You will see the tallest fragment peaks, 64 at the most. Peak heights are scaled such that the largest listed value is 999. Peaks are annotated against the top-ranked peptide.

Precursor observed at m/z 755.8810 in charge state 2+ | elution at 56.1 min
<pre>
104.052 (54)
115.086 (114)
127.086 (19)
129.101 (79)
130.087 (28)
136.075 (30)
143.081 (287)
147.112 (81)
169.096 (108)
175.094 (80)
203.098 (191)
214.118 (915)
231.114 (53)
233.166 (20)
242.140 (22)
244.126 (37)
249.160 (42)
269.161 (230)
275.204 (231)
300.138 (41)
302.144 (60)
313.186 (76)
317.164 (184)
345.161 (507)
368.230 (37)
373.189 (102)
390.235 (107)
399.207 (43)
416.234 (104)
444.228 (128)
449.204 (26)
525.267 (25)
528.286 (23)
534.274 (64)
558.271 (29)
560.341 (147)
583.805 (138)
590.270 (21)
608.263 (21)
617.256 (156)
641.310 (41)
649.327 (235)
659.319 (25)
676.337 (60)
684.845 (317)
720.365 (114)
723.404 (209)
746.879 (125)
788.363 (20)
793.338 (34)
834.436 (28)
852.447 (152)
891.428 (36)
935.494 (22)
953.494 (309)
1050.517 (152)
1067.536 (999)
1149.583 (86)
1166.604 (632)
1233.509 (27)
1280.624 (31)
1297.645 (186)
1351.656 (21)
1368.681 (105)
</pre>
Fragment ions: 147.11 is y1 | 390.24 is y3 | 560.34 is y5 | 723.40 is y6 | 852.45 is y7 | 953.49 is y8 | 1067.54 is y9 | 534.27 is y9 2+ | 1166.60 is y10 | 583.81 is y10 2+ | 1297.65 is y11 | 649.33 is y11 2+ | 1368.68 is y12 | 684.85 is y12 2+ | 720.37 is y13 2+ | 143.08 is b2 | 214.12 is b3 | 345.16 is b4 | 444.23 is b5 | 558.27 is b6 | 659.32 is b7 | 788.36 is b8 | 129.10 is y1-H2O | 130.09 is y1-NH3 | 834.44 is y7-H2O | 1050.52 is y9-NH3 | 525.27 is y9-H2O 2+ | 1149.58 is y10-NH3 | 1280.62 is y11-NH3 | 1351.66 is y12-NH3 | 676.34 is y12-NH3 2+ | 641.31 is b7-H2O | 115.09 is a2 | 317.16 is a4 | 416.23 is a5 | 746.88 is prec-H2O 2+ | 231.11 is int. MV | 373.19 is int. AAMV | 449.20 is int. YGLD | 104.05 is imm. M | 136.08 is imm. Y
Putative peptide: AAAMVNTEYGLDKK (99%)
PTMs: none
Precursor error: -1.5 ppm
Explained intensity: 82%
Bonds covered: 11 of 13
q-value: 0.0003
Protein match: fumarate hydratase (HPBE_LOCUS767, A0A183F3M4)
Residues: 72-85
Protein's organism: Heligmosomoides polygyrus
Measured neutral mass: 1509.747 Da
Residues whose order the peaks leave open: G10-L11, D12-K13

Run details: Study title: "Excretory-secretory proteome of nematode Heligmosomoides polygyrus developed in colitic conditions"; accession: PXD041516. The sample is from Heligmosomoides polygyrus bakeri. Recorded for this sample: material: excretory-secretory products; time: L4 stage (6 days post infection). The proteins had been digested by trypsin. Tandem mass spectra were obtained on LTQ Orbitrap Elite.